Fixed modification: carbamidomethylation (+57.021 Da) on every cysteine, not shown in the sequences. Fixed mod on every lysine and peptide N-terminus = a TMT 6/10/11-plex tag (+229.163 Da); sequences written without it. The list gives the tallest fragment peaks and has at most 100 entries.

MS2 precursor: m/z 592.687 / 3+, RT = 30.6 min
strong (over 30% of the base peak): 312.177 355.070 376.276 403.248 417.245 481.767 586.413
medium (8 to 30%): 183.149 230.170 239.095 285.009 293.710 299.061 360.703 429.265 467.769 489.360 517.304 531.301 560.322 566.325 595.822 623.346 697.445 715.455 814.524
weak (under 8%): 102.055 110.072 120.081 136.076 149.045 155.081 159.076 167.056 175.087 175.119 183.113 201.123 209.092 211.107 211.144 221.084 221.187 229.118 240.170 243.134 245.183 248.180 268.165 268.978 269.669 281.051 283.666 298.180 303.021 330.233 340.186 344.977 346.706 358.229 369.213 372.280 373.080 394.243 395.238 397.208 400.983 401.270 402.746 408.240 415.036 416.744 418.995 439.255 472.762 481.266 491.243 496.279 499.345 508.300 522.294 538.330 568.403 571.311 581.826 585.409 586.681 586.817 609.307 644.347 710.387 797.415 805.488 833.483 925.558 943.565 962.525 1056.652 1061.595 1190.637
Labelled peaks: imm. E 102.055; imm. H 110.072; int(GP) 155.081; int(PL-CO) 183.149; int(EV-CO) 201.123; int(EV-H2O) 211.107; int(PL) 211.144; int(EV) 229.118; whole tag 230.170; int(LE) 243.134; y2^2 245.183; int(GPL) 268.165; b3^2 283.666; y3^2 293.710; b4^2 312.177; a1 330.233; int(PLE) 340.186; b1 358.229; b5^2 360.703; y1 376.276; int(GPLE) 397.208; a2 401.270; b6-H2O^2 408.240; b6^2 417.245; b2 429.265; int(PLEV) 439.255; b7-H2O^2 472.762; b7^2 481.767; y2 489.360; b8-H2O^2 522.294; b8^2 531.301; a3 538.330; b3 566.325; y3-H2O 568.403; y3 586.413; p-H2O^3 586.681; b9-H2O^2 586.817; b9^2 595.822; b4 623.346; b10^2 644.347; y4-H2O 697.445; y4 715.455; a6 805.488; y5 814.524; b6 833.483; y6-H2O 925.558; y6 943.565; b7 962.525; y7 1056.652; b8 1061.595; b9 1190.637
Matches: {"QAHGPLEVEPLK": "99%"}
PTMs: only the fixed ones
Calculated monoisotopic mass: 1775.0347 Da
Share of listed intensity explained: 69%
Cleavages seen: 11 of 11
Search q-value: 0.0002
Protein match: Uncharacterized protein (DQK91_03445, A0A6P1ZJ60)
Organism: Oceanidesulfovibrio marinus
Measured neutral mass: 1775.039 Da
Order not fixed by the main ion series: none

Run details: Origin (species): Oceanidesulfovibrio marinus. Conditions of this sample: run type: fraction series; strain: CS1; material: cells. The digest was prepared with trypsin. The peptide ions were fragmented by HCD; the mass spectrometer was Q Exactive Plus.